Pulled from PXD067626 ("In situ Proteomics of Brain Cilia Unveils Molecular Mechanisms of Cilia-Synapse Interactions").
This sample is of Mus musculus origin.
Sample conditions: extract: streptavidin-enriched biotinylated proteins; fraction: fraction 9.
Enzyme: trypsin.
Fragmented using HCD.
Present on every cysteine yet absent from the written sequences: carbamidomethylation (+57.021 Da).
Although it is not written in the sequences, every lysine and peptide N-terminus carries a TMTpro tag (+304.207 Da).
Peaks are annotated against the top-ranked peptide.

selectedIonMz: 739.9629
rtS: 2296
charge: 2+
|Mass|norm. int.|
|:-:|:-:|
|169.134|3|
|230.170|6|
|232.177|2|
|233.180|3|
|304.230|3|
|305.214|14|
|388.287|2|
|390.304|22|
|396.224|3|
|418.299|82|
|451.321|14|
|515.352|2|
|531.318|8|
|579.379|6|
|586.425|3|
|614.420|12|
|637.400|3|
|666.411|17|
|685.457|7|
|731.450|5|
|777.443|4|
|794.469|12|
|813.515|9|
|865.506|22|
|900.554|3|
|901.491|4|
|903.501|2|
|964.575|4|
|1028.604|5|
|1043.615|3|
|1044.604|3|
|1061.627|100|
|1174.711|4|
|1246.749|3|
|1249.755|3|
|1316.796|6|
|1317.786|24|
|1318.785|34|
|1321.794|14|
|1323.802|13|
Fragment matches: 451.321 -> y1 +K, 579.379 -> y2 +Q, 666.411 -> y3 +S, 794.469 -> y4 +Q, 865.506 -> y5 +A, 964.575 -> y6 +V, 1061.627 -> y7 +P, 531.318 -> y7^2+, 418.299 -> b1 +L, 515.352 -> b2 +P, 614.420 -> b3 +V, 685.457 -> b4 +A, 813.515 -> b5 +Q, 900.554 -> b6 +S, 1028.604 -> b7 +Q, 777.443 -> y4-17, 1043.615 -> y7-18, 1044.604 -> y7-17, 390.304 -> a1, 586.425 -> a3, 731.450 -> precursor-17^2+, 396.224 -> int. PVAQ, 305.214 -> intact tag
Possible sequences: {"LPVAQSQK": "very high"}
Mods: only the fixed ones | Chemical formula: C54[13C]14H117N13[15N]4O18 | Precursor mass error: -0.1 ppm | Share of listed intensity explained: 73% | Bonds covered: 7 of 7 | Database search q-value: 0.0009 | Protein match: MICOS complex subunit Mic60 (Immt, Q8CAQ8) | Residues: 123-130 | Organism: Mus musculus | Order taken from the database: none